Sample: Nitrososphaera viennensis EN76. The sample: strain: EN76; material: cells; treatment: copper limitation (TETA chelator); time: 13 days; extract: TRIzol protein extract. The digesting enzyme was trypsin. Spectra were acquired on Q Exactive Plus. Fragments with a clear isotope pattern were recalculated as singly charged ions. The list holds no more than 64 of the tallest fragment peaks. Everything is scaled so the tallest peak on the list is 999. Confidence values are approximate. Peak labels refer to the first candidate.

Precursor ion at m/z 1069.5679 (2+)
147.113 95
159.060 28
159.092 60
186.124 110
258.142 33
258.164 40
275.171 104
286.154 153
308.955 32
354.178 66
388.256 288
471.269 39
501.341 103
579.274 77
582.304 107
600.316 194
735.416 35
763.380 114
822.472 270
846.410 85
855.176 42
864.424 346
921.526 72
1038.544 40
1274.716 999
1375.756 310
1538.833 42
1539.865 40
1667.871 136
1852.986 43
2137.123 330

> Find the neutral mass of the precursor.
2137.121 Da, i.e. (m/z − 1.00728) × 2.

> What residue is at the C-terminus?
That is lysine (K).

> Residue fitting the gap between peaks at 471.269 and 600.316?
Gap 129.047: glutamate (E), residue mass 129.043.

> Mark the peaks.
y1 +K 147.113
y2 +Q 275.171
y3 +L 388.256
y4 +I 501.341
y7 +SSF 822.472
y8 +V 921.526
y11 +PQQ 1274.716
y12 +T 1375.756
y13 +Y 1538.833
y14 +E 1667.871
y16 +GK 1852.986
b2 +VW 286.154
b4 +GK 471.269
b5 +E 600.316
b6 +Y 763.380
b7 +T 864.424
y2-NH3 258.142
b5-H2O 582.304
b7-H2O 846.410
a2 258.164
internal GK 186.124
internal PQQ 354.178
imm. W 159.092

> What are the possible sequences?
  VWGKEYTPQQVSSFILQK: high, 99%

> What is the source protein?
Chaperone protein DnaK (dnaK, A0A060HMF2), residues 85 to 102.